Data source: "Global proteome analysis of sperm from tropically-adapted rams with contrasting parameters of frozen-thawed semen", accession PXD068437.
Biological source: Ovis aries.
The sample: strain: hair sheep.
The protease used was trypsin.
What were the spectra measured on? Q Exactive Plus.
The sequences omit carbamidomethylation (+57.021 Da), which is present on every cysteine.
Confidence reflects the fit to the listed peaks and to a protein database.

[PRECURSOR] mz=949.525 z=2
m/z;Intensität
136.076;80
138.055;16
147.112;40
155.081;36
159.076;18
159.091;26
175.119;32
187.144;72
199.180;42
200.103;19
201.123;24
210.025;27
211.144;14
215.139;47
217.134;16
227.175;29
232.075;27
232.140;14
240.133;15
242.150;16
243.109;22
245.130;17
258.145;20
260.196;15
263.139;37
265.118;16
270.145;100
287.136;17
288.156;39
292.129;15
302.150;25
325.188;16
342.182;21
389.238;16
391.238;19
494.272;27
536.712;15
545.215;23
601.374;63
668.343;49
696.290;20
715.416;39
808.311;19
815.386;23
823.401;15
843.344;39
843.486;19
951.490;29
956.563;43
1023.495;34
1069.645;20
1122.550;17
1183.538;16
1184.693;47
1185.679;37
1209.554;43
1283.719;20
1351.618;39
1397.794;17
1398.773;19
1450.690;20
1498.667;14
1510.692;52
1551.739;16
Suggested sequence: TISAQNVDILQNPLMIK - 99%
Modifications: none
Cleavages seen: 12 of 16
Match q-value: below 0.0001
Ions assigned: 147.112 y1; 187.144 a2; 215.139 b2; 260.196 y2; 287.136 internal SAQ; 325.188 internal NPL; 342.182 internal PLM; 391.238 y3; 601.374 y5; 715.416 y6; 843.486 y7; 956.563 y8; 1069.645 y9; 1184.693 y10; 1283.719 y11; 1397.794 y12